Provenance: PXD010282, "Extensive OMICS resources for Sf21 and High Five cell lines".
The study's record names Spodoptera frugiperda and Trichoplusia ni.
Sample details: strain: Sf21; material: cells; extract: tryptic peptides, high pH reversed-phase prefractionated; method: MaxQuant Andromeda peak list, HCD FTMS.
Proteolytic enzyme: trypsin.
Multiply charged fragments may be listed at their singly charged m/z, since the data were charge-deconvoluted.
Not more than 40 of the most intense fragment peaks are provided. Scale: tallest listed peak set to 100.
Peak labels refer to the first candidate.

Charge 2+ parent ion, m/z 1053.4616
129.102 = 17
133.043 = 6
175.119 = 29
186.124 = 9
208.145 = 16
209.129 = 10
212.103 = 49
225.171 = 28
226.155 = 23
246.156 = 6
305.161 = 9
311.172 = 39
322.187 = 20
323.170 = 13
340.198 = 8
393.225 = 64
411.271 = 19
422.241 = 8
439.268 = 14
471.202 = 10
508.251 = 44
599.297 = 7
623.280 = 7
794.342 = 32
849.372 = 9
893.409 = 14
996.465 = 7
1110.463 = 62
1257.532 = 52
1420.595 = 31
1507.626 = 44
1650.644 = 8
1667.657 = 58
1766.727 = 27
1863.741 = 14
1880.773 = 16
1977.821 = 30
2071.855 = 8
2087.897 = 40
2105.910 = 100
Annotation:
- y1+ +R, 175.12
- y2+ +A, 246.16
- y3+ +F, 393.23
- y4+ +D, 508.25
- y5+ +D, 623.28
- y7+ +GN, 794.34
- y8+ +V, 893.41
- y10+ +GC[Carbamidomethyl], 1110.46
- y11+ +F, 1257.53
- y12+ +Y, 1420.60
- y13+ +S, 1507.63
- y14+ +C[Carbamidomethyl], 1667.66
- y15+ +V, 1766.73
- y16+ +N, 1880.77
- y17+ +P, 1977.82
- b2+ +KP, 226.16
- b3+ +N, 340.20
- b4+ +V, 439.27
- b5+ +C[Carbamidomethyl], 599.30
- b8+ +SYF, 996.47
- y14-NH3+, 1650.64
- y16-NH3+, 1863.74
- b2-H2O+, 208.15
- b2-NH3+, 209.13
- b3-H2O+, 322.19
- b3-NH3+, 323.17
- b4-NH3+, 422.24
- a4+, 411.27
- prec+, 2105.91
- internal PN, 212.10
- internal PNV, 311.17
- internal PNVC[Carbamidomethyl], 471.20
- immonium C(cam), 133.04
Proposed peptide: KPNVC[Carbamidomethyl]SYFGC[Carbamidomethyl]VGNDDFAR
Estimated probability: 99%
Modified residues: carbamidomethylation on C5 and carbamidomethylation on C10; Calculated mass: 2104.9095 Da; Precursor mass error: -0.4 ppm; Share of listed intensity explained: 88%; Bond coverage: 15 of 17; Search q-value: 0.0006; Neutral mass: 2104.909 Da; Order taken from the database: G9-C10, G12-N13